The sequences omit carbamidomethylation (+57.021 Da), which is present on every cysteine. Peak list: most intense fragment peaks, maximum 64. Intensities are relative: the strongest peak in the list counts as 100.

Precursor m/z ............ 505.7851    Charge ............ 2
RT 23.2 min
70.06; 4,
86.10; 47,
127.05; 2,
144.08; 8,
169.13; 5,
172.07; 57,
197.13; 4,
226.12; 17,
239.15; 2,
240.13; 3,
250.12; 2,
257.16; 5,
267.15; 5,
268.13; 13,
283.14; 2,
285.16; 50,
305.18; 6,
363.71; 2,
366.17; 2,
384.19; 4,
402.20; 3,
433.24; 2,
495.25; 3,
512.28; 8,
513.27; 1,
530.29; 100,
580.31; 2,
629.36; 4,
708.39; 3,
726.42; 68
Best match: NGIPVPQGTK
Conf.: 99%
PTMs: none
Matched intensity: 96%
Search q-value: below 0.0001
Protein: MSC1 protein (SMACR_07332, A0A8S8ZCX6)
Protein's organism: Sordaria macrospora
Stretches of unproven order: N1-G2, G8-K10
Peaks accounted for:
70.06; 4 = imm(P),
86.10; 47 = imm(L/I),
127.05; 2 = ?,
144.08; 8 = a2,
169.13; 5 = PV-CO internal,
172.07; 57 = b2,
197.13; 4 = PV internal,
226.12; 17 = PQ internal,
239.15; 2 = ?,
240.13; 3 = ?,
250.12; 2 = ?,
257.16; 5 = a3,
267.15; 5 = b3-H2O,
268.13; 13 = b3-NH3,
283.14; 2 = PQG internal,
285.16; 50 = b3,
305.18; 6 = y3,
363.71; 2 = y7^2,
366.17; 2 = ?,
384.19; 4 = PQGT internal,
402.20; 3 = ?,
433.24; 2 = y4,
495.25; 3 = ?,
512.28; 8 = y5-H2O,
513.27; 1 = y5-NH3,
530.29; 100 = y5,
580.31; 2 = PVPQGT internal,
629.36; 4 = y6,
708.39; 3 = ?,
726.42; 68 = y7

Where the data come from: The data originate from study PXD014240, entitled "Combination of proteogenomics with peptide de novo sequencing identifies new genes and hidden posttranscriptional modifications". This one is from Sordaria macrospora. Sample details: strain: R19027 (wild type); genotype: wild type; genome: PRJNA391581; material: mycelium; time: 7 days; medium: BMM liquid medium; method: trypsin digestion, pH 8. enzyme=trypsin.